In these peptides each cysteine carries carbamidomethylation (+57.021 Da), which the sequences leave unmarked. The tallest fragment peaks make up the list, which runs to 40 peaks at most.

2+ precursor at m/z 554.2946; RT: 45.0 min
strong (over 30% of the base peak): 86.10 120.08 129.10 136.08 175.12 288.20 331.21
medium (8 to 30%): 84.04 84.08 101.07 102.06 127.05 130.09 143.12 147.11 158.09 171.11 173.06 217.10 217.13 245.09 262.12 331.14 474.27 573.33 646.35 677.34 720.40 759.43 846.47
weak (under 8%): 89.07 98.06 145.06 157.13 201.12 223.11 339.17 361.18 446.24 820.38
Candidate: FNSLTVDGVR, very high
Mass error: +2.4 ppm | Bonds covered: 6 of 9 | Neutral mass: 1106.575 Da | Order not shown by the fragments: F1-N2, T5-V6, G8-V9
Labelled peaks: 120.08 F immonium; 86.10 L/I immonium; 175.12 y1; 331.21 y3; 646.35 y6; 262.12 b2; 846.47 y8; 245.09 b2-NH3; 173.06 DG internal; 158.09 y1-NH3; 331.14 b3-H2O; 759.43 y7; 145.06 DG-CO internal; 201.12 SL internal; 446.24 y4

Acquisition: Digestion was done with trypsin. Source instrument: Q Exactive.